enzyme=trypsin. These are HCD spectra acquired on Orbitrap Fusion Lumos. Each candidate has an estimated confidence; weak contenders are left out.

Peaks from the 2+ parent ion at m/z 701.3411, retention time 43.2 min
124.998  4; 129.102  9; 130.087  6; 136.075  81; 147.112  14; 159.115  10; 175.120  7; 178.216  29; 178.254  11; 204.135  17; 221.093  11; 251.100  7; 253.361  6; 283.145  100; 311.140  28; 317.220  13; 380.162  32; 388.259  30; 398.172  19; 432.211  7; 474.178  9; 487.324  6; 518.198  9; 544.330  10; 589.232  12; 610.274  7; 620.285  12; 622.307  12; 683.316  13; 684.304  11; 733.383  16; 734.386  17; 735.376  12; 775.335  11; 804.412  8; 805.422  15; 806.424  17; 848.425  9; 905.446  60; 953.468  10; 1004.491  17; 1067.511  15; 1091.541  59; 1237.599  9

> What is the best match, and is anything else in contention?
FYSVGDDMVALGK
Certainty: near certain

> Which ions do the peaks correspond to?
147.112 (y(1)), 204.135 (y(2)), 317.220 (y(3)), 388.259 (y(4)), 487.324 (y(5)), 733.383 (y(7)), 848.425 (y(8)), 905.446 (y(9)), 1004.491 (y(10)), 1091.541 (y(11)), 311.140 (b(2)), 398.172 (b(3)), 129.102 (y(1)-H2O), 130.087 (y(1)-NH3), 1237.599 (y(12)-NH3), 380.162 (b(3)-H2O), 283.145 (a(2)), 136.075 (imm(Y))

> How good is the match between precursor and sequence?
Compared with the calculated m/z (701.3396), the error amounts to +2.2 ppm.

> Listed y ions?
y1, y2, y3, y4, y5, y7, y8, y9, y10 and y11.

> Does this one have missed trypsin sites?
Zero.

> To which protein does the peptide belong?
Uncharacterized protein (I4F81_004972, A0ACC3BXT7, Pyropia yezoensis), residues 135 to 147.